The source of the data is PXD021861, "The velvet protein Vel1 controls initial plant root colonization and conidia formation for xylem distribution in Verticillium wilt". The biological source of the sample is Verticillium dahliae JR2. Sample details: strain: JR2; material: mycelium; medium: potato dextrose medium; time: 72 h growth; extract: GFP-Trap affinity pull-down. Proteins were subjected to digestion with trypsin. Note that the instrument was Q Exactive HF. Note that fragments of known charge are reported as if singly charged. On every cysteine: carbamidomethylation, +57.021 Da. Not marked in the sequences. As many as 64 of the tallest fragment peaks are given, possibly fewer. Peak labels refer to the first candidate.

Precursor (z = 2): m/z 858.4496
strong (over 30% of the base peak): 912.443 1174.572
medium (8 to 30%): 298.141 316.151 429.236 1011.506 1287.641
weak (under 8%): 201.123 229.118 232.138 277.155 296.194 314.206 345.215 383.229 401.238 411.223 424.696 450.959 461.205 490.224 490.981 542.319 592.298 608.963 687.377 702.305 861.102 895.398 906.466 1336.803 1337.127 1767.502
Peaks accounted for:
232.138 y2
490.224 y4
702.305 y6
912.443 y8
1011.506 y9
1174.572 y10
1287.641 y11
229.118 b2
316.151 b3
429.236 b4
542.319 b5
298.141 b3-18
411.223 b4-18
687.377 b6-18
201.123 a2
401.238 a4
277.155 int. IY
296.194 int. SLI-18
314.206 int. SLI
Possible sequences: {"LDSLIYVPLPDEEGR": "99%"}
Modifications: none
Formula: C77H122N18O26
Precursor error: +4.0 ppm
Share of listed intensity explained: 90%
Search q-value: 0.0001
Source protein: Cell division control protein 48 (BJF96_g9658, A0A2J8CQ02)
Organism: Verticillium dahliae